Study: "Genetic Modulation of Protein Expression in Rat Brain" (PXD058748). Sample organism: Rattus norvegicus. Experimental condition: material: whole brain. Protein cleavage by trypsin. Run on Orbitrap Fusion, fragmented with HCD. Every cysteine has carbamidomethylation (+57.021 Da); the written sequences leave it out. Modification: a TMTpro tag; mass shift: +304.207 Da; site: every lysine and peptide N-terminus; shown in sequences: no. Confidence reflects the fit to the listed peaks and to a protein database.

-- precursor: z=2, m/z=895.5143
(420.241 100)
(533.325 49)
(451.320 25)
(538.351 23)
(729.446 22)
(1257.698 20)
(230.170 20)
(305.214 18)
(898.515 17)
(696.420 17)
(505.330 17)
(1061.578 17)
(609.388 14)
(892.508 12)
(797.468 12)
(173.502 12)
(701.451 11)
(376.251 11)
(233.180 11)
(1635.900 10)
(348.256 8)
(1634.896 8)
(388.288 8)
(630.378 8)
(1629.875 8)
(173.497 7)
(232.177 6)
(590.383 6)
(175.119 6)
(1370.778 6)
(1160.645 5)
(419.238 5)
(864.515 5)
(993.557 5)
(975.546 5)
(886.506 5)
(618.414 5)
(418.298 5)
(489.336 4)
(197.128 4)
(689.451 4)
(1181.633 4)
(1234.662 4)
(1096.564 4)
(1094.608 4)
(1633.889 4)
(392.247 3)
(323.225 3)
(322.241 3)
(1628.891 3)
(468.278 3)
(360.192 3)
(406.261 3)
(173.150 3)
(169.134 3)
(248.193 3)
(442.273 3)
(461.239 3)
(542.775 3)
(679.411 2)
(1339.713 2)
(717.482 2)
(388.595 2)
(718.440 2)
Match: DLPVYTTSASK
Chance of being right: 0.99
Mods: only the fixed ones
Chemical formula: C68[13C]14H134N14[15N]4O25
Theoretical neutral mass: 1789.0119 Da
Error: +1.2 ppm
Explained intensity: 70%
Bond coverage: 10 of 10
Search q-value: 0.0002
Order taken from the database: none
Fragment assignments:
- 451.320: y1
- 538.351: y2
- 609.388: y3
- 696.420: y4
- 797.468: y5
- 898.515: y6
- 1061.578: y7
- 1160.645: y8
- 1257.698: y9
- 1370.778: y10
- 420.241: b1
- 533.325: b2
- 630.378: b3
- 729.446: b4
- 892.508: b5
- 993.557: b6
- 1094.608: b7
- 1181.633: b8
- 1339.713: b10
- 975.546: b6-H2O
- 1234.662: b9-H2O
- 392.247: a1
- 505.330: a2
- 701.451: a4
- 864.515: a5
- 886.506: precursor-H2O²⁺
- 169.134: int PV-CO
- 197.128: int PV
- 360.192: int PVY
- 461.239: int PVYT
- 305.214: cleaved tag